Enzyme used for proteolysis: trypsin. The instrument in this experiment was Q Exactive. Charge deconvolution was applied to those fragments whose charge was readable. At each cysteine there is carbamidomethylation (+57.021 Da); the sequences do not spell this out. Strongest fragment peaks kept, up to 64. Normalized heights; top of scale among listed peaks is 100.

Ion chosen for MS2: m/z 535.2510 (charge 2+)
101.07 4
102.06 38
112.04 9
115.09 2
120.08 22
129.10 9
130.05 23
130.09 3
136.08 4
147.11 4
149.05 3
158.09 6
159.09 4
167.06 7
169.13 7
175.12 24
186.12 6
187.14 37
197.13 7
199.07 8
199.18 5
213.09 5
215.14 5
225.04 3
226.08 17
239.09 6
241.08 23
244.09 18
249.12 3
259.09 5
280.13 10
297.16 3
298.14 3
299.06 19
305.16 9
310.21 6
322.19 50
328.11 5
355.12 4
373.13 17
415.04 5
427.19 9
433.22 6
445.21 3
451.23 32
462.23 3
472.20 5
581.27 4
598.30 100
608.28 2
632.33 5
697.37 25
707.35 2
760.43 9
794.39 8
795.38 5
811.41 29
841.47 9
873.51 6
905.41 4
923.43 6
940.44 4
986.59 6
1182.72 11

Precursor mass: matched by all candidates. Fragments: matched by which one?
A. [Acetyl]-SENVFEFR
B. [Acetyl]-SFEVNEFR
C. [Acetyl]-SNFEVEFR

Option A: [Acetyl]-SENVFEFR. Totals of matched b and y ions: 10 for A, 5 for B and 6 for C.

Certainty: 0.99
Annotation: a1 (102.06), imm(F) (120.08), b1 (130.05), y1-NH3 (158.09), y1 (175.12), EN-H2O internal (226.08), b2-H2O (241.08), EN internal (244.09), b2 (259.09), y2-NH3 (305.16), y2 (322.19), b3-H2O (355.12), b3 (373.13), y3-H2O (433.22), y3 (451.23), b4 (472.20), y4-NH3 (581.27), y4 (598.30), y5 (697.37), y6-NH3 (794.39), y6 (811.41), y7-NH3 (923.43)